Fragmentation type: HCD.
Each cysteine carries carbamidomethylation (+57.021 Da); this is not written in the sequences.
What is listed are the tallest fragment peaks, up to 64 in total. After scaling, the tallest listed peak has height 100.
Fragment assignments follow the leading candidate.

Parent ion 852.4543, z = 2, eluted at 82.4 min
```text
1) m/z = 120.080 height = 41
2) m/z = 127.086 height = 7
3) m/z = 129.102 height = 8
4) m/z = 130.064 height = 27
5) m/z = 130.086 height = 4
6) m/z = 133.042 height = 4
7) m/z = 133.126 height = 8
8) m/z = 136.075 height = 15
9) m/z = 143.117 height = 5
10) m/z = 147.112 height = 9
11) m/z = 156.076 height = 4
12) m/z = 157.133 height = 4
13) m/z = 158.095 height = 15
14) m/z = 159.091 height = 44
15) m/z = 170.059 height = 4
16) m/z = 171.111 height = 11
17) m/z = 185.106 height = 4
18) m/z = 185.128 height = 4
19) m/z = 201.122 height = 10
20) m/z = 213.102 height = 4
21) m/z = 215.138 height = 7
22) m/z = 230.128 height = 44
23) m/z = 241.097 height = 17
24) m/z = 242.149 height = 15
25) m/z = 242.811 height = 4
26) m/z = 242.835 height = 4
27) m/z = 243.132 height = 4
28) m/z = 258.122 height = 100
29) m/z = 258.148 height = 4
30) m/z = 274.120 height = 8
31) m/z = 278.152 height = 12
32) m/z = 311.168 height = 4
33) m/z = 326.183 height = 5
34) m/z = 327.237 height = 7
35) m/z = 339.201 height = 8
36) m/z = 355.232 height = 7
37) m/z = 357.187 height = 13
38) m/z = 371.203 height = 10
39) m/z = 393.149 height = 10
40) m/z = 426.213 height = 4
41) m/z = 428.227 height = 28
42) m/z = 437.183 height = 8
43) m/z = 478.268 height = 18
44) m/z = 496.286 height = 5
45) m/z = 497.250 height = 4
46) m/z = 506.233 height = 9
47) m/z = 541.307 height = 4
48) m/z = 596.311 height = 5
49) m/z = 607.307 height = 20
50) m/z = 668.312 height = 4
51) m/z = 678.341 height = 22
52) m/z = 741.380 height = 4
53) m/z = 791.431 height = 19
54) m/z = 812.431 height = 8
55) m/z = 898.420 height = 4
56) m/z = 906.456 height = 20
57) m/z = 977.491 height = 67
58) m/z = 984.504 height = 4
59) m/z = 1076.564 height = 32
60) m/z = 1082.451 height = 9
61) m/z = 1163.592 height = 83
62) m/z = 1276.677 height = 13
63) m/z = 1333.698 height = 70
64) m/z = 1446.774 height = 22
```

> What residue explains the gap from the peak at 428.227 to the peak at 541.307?
Here the gap is 113.080, a match for leucine or isoleucine (L/I) with its residue mass of 113.084.

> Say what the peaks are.
147.112 is y(1); 278.152 is y(2); 478.268 is y(4); 607.307 is y(5); 678.341 is y(6); 791.431 is y(7); 906.456 is y(8); 977.491 is y(9); 1076.564 is y(10); 1163.592 is y(11); 1276.677 is y(12); 1333.698 is y(13); 1446.774 is y(14); 258.122 is b(2); 371.203 is b(3); 428.227 is b(4); 541.307 is b(5); 129.102 is y(1)-H2O; 130.086 is y(1)-NH3; 230.128 is a(2); 143.117 is int. IG-CO; 157.133 is int. AI-CO; 171.111 is int. IG; 185.128 is int. AI; 201.122 is int. LS; 242.149 is int. AIG; 355.232 is int. AIGL; 159.091 is Imm-W

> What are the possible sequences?
WAIGLSVADLAESIMK, probability 0.99

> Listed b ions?
b2, b3, b4 and b5.